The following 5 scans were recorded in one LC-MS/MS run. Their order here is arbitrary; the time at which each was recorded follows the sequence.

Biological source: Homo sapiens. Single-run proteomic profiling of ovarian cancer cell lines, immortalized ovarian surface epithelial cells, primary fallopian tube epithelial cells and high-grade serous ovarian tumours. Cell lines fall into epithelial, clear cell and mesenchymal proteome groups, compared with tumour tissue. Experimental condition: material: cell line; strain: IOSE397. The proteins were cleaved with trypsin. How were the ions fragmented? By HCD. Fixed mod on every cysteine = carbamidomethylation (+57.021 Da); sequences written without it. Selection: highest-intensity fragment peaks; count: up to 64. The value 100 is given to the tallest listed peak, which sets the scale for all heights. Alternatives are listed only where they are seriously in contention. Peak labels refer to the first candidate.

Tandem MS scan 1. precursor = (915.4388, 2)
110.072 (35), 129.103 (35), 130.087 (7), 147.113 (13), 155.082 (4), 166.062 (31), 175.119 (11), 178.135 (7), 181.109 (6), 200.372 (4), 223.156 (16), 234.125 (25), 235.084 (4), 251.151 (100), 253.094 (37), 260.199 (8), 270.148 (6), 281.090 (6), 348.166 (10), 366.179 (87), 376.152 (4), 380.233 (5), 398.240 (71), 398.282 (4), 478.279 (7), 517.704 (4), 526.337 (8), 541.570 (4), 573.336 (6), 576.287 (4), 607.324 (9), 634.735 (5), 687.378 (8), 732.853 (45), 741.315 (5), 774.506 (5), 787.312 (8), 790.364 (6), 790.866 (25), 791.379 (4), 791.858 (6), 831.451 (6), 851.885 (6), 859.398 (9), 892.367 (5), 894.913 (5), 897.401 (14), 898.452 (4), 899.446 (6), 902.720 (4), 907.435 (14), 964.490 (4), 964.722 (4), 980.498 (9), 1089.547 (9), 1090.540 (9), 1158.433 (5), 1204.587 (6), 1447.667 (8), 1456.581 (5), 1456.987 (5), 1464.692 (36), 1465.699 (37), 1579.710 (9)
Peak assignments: 147.113: y1, 260.199: y2, 573.336: y5, 687.378: y6, 1089.547: y9, 1204.587: y10, 1464.692: y12, 732.853: y12^2+, 1579.710: y13, 790.364: y13^2+, 251.151: b2, 366.179: b3, 741.315: b6, 129.103: y1-H2O, 130.087: y1-NH3, 1447.667: y12-NH3, 348.166: b3-H2O, 223.156: a2, 253.094: int(HD), 376.152: int(DPY), 110.072: Imm-H, 1465.699: y12 M+1
Proposed peptide: IHDPYDCNKNNQALK
Posterior probability: 0.99
Alternatives: none
Elution time: 47.5 minutes

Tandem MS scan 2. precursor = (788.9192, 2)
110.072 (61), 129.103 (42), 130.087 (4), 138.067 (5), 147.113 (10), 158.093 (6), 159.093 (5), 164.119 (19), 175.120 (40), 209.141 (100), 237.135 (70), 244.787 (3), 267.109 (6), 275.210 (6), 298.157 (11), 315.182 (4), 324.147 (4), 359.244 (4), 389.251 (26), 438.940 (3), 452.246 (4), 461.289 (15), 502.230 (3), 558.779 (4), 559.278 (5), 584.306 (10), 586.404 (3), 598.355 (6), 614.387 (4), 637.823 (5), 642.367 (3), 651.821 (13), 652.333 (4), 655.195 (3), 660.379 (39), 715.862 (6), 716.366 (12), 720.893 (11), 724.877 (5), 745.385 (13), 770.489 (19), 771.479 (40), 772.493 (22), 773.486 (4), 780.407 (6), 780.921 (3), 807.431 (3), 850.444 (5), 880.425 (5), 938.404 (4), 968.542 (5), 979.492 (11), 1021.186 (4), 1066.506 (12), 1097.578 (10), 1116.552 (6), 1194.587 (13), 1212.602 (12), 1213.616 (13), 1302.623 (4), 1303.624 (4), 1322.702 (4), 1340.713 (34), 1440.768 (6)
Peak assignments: 147.113: y1, 275.210: y2, 461.289: y3, 598.355: y4, 968.542: y7, 1097.578: y8, 1212.602: y9, 1340.713: y10, 237.135: b2, 850.444: b7, 979.492: b8, 1116.552: b9, 558.779: b9^2+, 1302.623: b10, 651.821: b10^2+, 715.862: b11^2+, 129.103: y1-H2O, 130.087: y1-NH3, 1194.587: y9-H2O, 1322.702: y10-H2O, 209.141: a2, 780.407: prec-NH3^2+, 267.109: int(EH), 315.182: int(WK), 324.147: int(HW), 452.246: int(HWK), 110.072: Imm-H, 159.093: Imm-W, 559.278: b9^2+ M+1, 1213.616: y9 M+1, 1303.624: b10 M+1
Proposed peptide: HVKDEQIEHWKK
Posterior probability: 0.99
Alternatives: none
Elution time: 32.0 minutes

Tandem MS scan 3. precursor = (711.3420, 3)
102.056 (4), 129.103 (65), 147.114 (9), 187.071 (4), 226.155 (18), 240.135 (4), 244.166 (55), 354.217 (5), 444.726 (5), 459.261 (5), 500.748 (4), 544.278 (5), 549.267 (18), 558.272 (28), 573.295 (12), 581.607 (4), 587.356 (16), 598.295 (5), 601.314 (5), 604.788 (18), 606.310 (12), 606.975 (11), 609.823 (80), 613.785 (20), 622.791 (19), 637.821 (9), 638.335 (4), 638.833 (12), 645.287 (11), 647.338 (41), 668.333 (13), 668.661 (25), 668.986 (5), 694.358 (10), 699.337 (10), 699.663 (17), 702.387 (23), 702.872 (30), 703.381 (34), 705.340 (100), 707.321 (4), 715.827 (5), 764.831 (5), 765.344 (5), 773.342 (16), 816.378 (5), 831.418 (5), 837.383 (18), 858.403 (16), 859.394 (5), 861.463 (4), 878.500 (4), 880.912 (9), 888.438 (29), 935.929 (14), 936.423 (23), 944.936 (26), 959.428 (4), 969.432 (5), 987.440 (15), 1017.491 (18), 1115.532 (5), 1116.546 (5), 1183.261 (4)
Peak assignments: 147.114: y1, 244.166: y2, 459.261: y4, 587.356: y5, 702.387: y6, 831.418: y7, 888.438: y8, 444.726: y8^2+, 1017.491: y9, 573.295: y10^2+, 637.821: y11^2+, 606.310: y15^3+, 668.333: y17^3+, 187.071: b2, 858.403: b7, 987.440: b8, 1115.532: b9, 558.272: b9^2+, 622.791: b10^2+, 715.827: b12^2+, 773.342: b13^2+, 837.383: b14^2+, 880.912: b15^2+, 944.936: b16^2+, 129.103: y1-H2O, 226.155: y2-H2O, 354.217: y3-H2O, 969.432: b8-H2O, 549.267: b9-H2O^2+, 613.785: b10-H2O^2+, 707.321: b12-NH3^2+, 764.831: b13-NH3^2+, 935.929: b16-H2O^2+, 936.423: b16-NH3^2+, 102.056: a1, 705.340: prec-H2O^3+, 668.661: y17^3+ M+1
Proposed peptide: EGEKREEEKEGEDKSQPK
Posterior probability: 0.99
Alternatives: none
Elution time: 16.3 minutes

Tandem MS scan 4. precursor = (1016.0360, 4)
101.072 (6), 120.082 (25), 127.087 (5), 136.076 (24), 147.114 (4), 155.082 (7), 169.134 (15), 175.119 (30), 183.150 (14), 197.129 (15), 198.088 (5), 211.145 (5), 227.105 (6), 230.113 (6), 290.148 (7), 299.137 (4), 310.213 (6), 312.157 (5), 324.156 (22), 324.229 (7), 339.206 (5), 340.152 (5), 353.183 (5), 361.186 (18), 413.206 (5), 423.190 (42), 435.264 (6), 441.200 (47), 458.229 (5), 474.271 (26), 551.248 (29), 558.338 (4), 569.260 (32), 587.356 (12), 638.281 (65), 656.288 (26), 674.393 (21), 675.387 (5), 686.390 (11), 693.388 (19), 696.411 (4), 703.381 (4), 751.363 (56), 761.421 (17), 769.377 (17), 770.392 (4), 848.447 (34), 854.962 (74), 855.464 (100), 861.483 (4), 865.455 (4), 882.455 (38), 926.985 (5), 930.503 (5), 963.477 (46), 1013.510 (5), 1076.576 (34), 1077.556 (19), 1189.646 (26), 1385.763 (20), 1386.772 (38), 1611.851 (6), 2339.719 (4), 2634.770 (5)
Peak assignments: 175.119: y1, 290.148: y2, 361.186: y3, 474.271: y4, 587.356: y5, 674.393: y6, 761.421: y7, 848.447: y8, 963.477: y9, 1076.576: y10, 1189.646: y11, 1385.763: y13, 693.388: y13^2+, 1611.851: y15, 854.962: y16^2+, 926.985: y18^2+, 340.152: b3, 441.200: b4, 569.260: b5, 656.288: b6, 769.377: b7, 882.455: b8, 1013.510: b9, 423.190: b4-H2O, 551.248: b5-H2O, 638.281: b6-H2O, 751.363: b7-H2O, 312.157: a3, 413.206: a4, 127.087: int(GP-CO), 155.082: int(GP), 169.134: int(PV-CO), 183.150: int(PI-CO), 197.129: int(PV), 211.145: int(PI), 227.105: int(PE), 230.113: int(TQ), 310.213: int(PVL), 324.156: int(PPE), 324.229: int(PIL), 339.206: int(IQP), 458.229: int(DLTQ), 101.072: Imm-Q, 120.082: Imm-F, 136.076: Imm-Y, 855.464: y16^2+ M+1
Proposed peptide: (-17.03)-QDLTQSLIMIQPILYAYSFSGPPEPVLLDSSSILADR
Posterior probability: 0.99
Alternatives: none
Elution time: 258.0 minutes

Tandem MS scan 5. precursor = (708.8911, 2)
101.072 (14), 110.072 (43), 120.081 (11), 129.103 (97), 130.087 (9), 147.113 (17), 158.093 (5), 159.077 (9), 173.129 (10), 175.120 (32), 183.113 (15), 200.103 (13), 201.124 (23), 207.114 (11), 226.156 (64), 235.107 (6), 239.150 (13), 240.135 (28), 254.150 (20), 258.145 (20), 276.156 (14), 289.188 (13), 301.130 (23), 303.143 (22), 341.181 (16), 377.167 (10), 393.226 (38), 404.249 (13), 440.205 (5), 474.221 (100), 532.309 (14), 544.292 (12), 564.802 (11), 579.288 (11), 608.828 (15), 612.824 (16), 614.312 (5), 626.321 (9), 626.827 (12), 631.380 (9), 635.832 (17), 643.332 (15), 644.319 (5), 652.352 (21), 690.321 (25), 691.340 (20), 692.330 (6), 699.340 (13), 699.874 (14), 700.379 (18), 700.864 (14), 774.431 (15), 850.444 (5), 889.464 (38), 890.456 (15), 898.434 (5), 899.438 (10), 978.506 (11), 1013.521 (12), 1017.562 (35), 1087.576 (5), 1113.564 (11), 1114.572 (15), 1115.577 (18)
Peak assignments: 147.113: y1, 276.156: y2, 404.249: y3, 532.309: y4, 774.431: y6, 889.464: y7, 1017.562: y8, 608.828: y10^2+, 652.352: y11^2+, 201.124: b2, 643.332: b6, 1013.521: b9, 635.832: b11^2+, 129.103: y1-H2O, 130.087: y1-NH3, 258.145: y2-H2O, 644.319: y5-NH3, 564.802: y9-NH3^2+, 183.113: b2-H2O, 254.150: b3-H2O, 626.321: b6-NH3, 626.827: b11-H2O^2+, 173.129: a2, 699.874: prec-H2O^2+, 700.379: prec-NH3^2+, 101.072: Imm-Q
Proposed peptide: LSAQKDLEQKEK
Posterior probability: 0.99
Alternatives: none
Elution time: 32.2 minutes